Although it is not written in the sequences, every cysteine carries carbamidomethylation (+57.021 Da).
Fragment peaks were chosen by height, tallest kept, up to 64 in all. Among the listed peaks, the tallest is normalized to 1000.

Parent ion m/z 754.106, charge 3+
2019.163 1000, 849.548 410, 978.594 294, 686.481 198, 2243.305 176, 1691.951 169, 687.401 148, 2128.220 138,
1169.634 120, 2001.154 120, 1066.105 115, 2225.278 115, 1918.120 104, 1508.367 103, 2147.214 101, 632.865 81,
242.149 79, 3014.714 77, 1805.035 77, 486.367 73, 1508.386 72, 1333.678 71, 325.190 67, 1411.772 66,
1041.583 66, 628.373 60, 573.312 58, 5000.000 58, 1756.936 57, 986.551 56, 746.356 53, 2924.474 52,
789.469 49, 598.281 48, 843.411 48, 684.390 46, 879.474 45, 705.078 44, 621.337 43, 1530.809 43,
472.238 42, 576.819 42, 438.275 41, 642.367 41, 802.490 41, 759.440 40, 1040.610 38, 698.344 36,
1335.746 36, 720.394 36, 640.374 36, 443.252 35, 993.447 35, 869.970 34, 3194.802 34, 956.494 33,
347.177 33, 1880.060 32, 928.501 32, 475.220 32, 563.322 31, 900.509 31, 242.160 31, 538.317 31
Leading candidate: LQTLLDKIDEIEYSILIIK (confidence 0.99)
PTMs: none | Molecular formula: C105H178N22O32 | Intensity explained: 59% | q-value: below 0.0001 | Order not fixed by the main ion series: K7-I8, S14-I15, I18-K19
Interpreted peaks: 486.367 y4; 686.481 y6; 849.548 y7; 978.594 y8; 1335.746 y11; 1691.951 y14; 1805.035 y15; 1918.120 y16; 2019.163 y17; 2147.214 y18; 242.149 b2; 684.390 b6; 1040.610 b9; 1169.634 b10; 1411.772 b12; 2001.154 b17; 325.190 b3-H2O; 438.275 b4-H2O; 576.819 b10-NH3^2; 632.865 b11-H2O^2; 1756.936 b15-H2O; 879.474 b15-NH3^2; 443.252 TLLD internal; 472.238 DKID internal

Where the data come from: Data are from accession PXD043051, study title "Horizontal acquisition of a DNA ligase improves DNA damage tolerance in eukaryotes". This sample is of Adineta vaga origin. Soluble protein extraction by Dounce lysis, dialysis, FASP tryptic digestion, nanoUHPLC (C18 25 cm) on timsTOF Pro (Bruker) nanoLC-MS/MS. Sample details: material: whole animal soluble protein extract. Peptides were generated by digestion with trypsin. Instrument: timsTOF Pro.